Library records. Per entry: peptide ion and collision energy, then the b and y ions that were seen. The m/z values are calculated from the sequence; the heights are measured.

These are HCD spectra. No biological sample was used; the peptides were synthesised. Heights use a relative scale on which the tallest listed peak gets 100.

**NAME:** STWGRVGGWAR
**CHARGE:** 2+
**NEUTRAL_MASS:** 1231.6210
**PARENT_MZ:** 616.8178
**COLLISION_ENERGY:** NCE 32
#m/z (Th);Abundance;Ion
175.119;100;y1
189.087;22;b2
246.156;7;y2
375.166;3;b3
401.228;3;y7^2
429.738;7;y8^2
489.257;8;y4
494.243;3;b9^2
522.778;16;y9^2
529.762;3;b10^2
546.278;54;y5
573.302;9;y10^2
588.289;26;b5
645.347;52;y6
687.357;4;b6
744.379;7;b7
801.400;10;b8
858.469;3;y8
987.480;18;b9
1058.517;32;b10

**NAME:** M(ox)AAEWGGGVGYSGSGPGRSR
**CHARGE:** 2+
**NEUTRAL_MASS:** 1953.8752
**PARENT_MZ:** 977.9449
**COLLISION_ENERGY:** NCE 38
#m/z (Th);Abundance;Ion
175.119;61;y1
219.080;100;b2
262.151;42;y2
290.117;59;b3
419.159;36;b4
647.318;22;y14^2
675.829;44;y15^2
768.869;76;y16^2
860.433;22;y9
904.427;79;y19^2
1080.518;21;y11
1350.651;22;y15

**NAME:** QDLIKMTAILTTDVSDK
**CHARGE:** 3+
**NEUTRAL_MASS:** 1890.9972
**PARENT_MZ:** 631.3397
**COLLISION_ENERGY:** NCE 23
#m/z (Th);Abundance;Ion
147.113;6;y1
244.093;3;b2
349.172;6;y3
357.177;8;b3
383.185;10;y7^2
439.727;16;y8^2
448.240;6;y4
451.244;10;b8^2
470.261;3;b4
496.269;3;y9^2
507.786;18;b9^2
563.267;13;y5
564.328;18;b10^2
614.852;7;b11^2
664.315;33;y6
765.362;100;y7
768.421;7;y14^2
824.963;9;y15^2
830.444;3;b7
878.447;56;y8
882.477;6;y16^2
901.481;19;b8
991.531;7;y9
1014.565;23;b9
1127.649;3;b10

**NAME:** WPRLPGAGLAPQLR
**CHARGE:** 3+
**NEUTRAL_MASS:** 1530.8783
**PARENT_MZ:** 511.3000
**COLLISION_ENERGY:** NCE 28
#m/z (Th);Abundance;Ion
175.119;4;y1
257.161;30;y4^2
288.203;2;y2
292.679;11;y5^2
354.203;1;b6^2
389.722;3;b7^2
416.262;4;y3
418.232;10;b8^2
440.240;1;b3
474.774;15;b9^2
490.288;2;y10^2
510.293;8;b10^2
513.314;100;y4
553.325;3;b4
584.352;41;y5
622.849;1;b12^2
624.880;3;y12^2
650.377;1;b5
673.407;42;y13^2
697.436;5;y6
707.399;3;b6
754.457;9;y7
778.436;7;b7
825.494;1;y8
835.457;26;b8
882.516;2;y9
948.541;8;b9
1019.578;5;b10

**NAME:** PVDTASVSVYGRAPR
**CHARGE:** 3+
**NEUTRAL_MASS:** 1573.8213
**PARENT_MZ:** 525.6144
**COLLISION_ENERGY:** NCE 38
#m/z (Th);Abundance;Ion
175.119;45;y1
197.128;16;b2
272.172;12;y2
312.155;12;b3
343.209;9;y3
453.251;5;y8^2
502.785;5;y9^2
546.301;19;y10^2
581.820;18;y11^2
632.344;65;y12^2
689.857;100;y13^2
739.392;39;y14^2
905.495;7;y8

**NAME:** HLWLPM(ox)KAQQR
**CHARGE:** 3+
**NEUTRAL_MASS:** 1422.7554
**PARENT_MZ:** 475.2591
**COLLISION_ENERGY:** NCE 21
#m/z (Th);Abundance;Ion
175.119;14;y1
251.150;54;b2
324.187;5;b5^2
431.236;8;y3
437.732;58;y7^2
494.274;21;y8^2
502.273;33;y4
550.314;32;b4
587.313;100;y9^2
630.368;10;y5
643.856;47;y10^2
874.456;8;y7

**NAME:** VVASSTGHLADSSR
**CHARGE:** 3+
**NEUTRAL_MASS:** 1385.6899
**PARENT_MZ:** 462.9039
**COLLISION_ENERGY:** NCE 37
#m/z (Th);Abundance;Ion
175.119;18;y1
199.144;43;b2
262.151;5;y2
270.181;3;b3
349.183;77;y3
393.199;37;y7^2
421.709;15;y8^2
464.210;23;y4
472.233;15;y9^2
515.749;18;y10^2
535.247;100;y5
559.265;24;y11^2
594.784;20;y12^2
644.318;2;y13^2
648.331;93;y6
785.390;25;y7
842.411;40;y8
943.459;15;y9
1030.491;10;y10
1117.523;5;y11
1188.560;1;y12

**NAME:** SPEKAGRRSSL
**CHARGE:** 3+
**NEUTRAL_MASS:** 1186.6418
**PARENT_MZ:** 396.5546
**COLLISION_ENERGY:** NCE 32
#m/z (Th);Abundance;Ion
132.102;18;y1
185.092;7;b2
373.717;9;y7^2
437.764;46;y8^2
485.265;8;b9^2
502.286;100;y9^2
550.812;56;y10^2

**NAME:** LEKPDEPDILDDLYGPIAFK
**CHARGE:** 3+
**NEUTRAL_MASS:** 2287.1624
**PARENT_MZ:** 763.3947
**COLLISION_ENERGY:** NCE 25
#m/z (Th);Abundance;Ion
147.113;8;y1
243.134;7;b2
288.181;2;y5^2
294.181;12;y2
365.218;17;y3
371.229;4;b3
398.224;7;y7^2
454.766;2;y8^2
478.302;1;y4
569.793;1;y10^2
575.355;18;y5
575.803;2;b10^2
583.309;4;b5
632.377;79;y6
690.830;38;b12^2
712.351;10;b6
747.372;10;b13^2
795.440;100;y7
828.904;3;b14^2
857.415;3;b15^2
908.524;14;y8
910.951;12;y16^2
924.431;5;b8
1023.525;13;y18^2
1023.551;13;y9
1088.046;9;y19^2
1138.578;8;y10
1150.599;3;b10
1265.626;3;b11
1380.653;18;b12
1493.737;6;b13

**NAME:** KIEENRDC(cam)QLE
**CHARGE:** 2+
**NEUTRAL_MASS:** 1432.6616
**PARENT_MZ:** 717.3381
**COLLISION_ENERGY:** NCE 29
#m/z (Th);Abundance;Ion
148.060;13;y1
242.186;21;b2
261.145;21;y2
371.229;11;b3
389.203;3;y3
443.225;2;b7^2
467.706;1;y7^2
500.271;6;b4
523.240;13;b8^2
549.234;9;y4
587.269;86;b9^2
596.749;1;y9^2
614.314;1;b5
643.812;100;b10^2
664.261;1;y5
770.416;3;b6
820.362;4;y6
885.442;12;b7
934.405;12;y7
1063.447;13;y8
1173.532;3;b9
1192.490;16;y9
1305.574;1;y10

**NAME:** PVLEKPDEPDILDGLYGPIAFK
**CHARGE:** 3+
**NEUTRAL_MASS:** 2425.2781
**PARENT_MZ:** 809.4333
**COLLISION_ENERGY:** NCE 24
#m/z (Th);Abundance;Ion
147.113;7;y1
197.128;26;b2
294.181;9;y2
310.213;7;b3
365.218;7;y3
439.255;9;b4
454.740;3;b8^2
503.266;3;b9^2
540.790;5;y10^2
560.780;54;b10^2
567.350;7;b5
575.355;6;y5
597.332;33;y11^2
617.322;98;b11^2
632.377;28;y6
673.864;45;b12^2
731.377;13;b13^2
759.888;23;b14^2
779.430;7;b7
795.440;42;y7
816.430;9;b15^2
897.962;4;b16^2
930.475;4;y17^2
965.545;17;y9
994.522;4;y18^2
1080.572;100;y10
1115.586;29;y20^2
1120.552;20;b10
1193.656;34;y11
1233.636;25;b11
1346.720;5;b12